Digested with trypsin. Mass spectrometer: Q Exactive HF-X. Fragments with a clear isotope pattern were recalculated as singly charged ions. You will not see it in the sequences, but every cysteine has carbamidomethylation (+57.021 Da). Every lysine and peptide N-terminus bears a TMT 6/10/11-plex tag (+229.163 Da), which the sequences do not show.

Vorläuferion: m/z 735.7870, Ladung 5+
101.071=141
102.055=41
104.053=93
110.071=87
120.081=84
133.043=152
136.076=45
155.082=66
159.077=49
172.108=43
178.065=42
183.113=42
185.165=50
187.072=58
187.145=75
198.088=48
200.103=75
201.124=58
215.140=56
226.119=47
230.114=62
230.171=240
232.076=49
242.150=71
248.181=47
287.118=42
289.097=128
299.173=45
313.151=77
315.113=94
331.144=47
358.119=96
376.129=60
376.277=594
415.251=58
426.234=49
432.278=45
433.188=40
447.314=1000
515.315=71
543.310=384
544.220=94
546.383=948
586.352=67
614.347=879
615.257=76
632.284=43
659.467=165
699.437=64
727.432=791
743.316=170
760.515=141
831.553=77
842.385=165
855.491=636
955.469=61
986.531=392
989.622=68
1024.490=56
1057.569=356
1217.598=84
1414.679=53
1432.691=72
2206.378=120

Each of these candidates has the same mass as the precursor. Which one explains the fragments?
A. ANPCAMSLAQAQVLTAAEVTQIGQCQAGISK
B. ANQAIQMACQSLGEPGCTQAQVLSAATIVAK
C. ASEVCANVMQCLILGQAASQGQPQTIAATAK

It is B, ANQAIQMACQSLGEPGCTQAQVLSAATIVAK. The counts of b and y ions that match are 2 for A, 16 for B and 2 for C.

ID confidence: 0.99
Fragment assignments: y2 = 447.314, y3 = 546.383, b4 = 614.347, b5 = 727.432, b6 = 855.491, y1 = 376.277, b7 = 986.531, b3 = 543.310, b8 = 1057.569, tag ion = 230.171, y4 = 659.467, C(cam) immonium = 133.043, y5 = 760.515, Q immonium = 101.071, internal CQ = 289.097, internal CQS-H2O = 358.119, internal PGCTQ = 544.220, internal PGC = 315.113, M immonium = 104.053, b9 = 1217.598, y6 = 831.553, internal PGCTQA = 615.257, internal QA = 200.103, internal TI-CO = 187.145, b11 = 1432.691, internal IQ = 242.150, a3 = 515.315, y8 = 989.622, a4 = 586.352, internal PG = 155.082, a5 = 699.437, internal TQ = 230.114, internal CQS = 376.129, internal GE = 187.072, b2 = 415.251, internal SL = 201.124, internal TI = 215.140, b11-H2O = 1414.679, internal SA = 159.077, internal AC = 232.076, internal QMA = 331.144, internal AQV = 299.173, internal QA-CO = 172.108, internal SL-H2O = 183.113, E immonium = 102.055